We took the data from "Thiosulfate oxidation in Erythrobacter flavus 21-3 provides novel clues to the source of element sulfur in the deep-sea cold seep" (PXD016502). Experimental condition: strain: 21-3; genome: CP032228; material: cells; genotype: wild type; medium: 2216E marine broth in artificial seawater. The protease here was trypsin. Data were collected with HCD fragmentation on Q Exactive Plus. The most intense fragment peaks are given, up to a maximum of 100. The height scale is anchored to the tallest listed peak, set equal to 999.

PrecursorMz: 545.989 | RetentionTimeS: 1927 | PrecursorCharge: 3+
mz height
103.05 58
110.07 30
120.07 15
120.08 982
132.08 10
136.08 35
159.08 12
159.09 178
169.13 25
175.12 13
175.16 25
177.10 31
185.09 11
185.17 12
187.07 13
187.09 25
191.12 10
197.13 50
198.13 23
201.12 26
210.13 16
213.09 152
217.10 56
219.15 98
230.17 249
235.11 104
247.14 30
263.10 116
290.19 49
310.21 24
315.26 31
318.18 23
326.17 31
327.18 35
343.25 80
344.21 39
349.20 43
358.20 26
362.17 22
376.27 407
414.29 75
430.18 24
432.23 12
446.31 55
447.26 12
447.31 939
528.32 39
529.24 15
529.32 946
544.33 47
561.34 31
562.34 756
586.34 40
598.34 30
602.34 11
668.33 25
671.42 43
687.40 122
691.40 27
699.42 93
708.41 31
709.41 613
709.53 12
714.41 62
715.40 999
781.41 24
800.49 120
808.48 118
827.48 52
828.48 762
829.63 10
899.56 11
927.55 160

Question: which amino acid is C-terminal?
It is lysine (K).

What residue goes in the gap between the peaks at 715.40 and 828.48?
Delta = 113.08; match: leucine or isoleucine (L/I) (residue mass 113.08).

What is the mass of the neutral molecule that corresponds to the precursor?
1634.945 Da = 3 × (m/z − 1.00728).

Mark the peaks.
120.08 [immonium F], 159.09 [immonium W], 187.07 [int(AD)], 219.15 [int(VF-CO)], 230.17 [intact tag], 235.11 [int(FD-CO)], 247.14 [int(VF)], 263.10 [int(FD)], 315.26 [a1], 343.25 [b1], 362.17 [int(VFD)], 376.27 [y1], 414.29 [b2], 447.31 [y2], 529.32 [b3], 544.33 [y3-H2O], 562.34 [y3], 687.40 [a4], 691.40 [y4-H2O], 709.41 [y4], 715.40 [b4], 800.49 [a5], 808.48 [y5], 828.48 [b5], 927.55 [b6]

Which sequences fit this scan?
[+229.1629]-LADWLVFDAK[+229.1629] (confidence 0.99)

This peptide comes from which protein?
Glycine--tRNA ligase beta subunit (glyS, A0A3T1CIR9), residues 367 to 376.

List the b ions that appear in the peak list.
b1, b2, b3, b4, b5 and b6.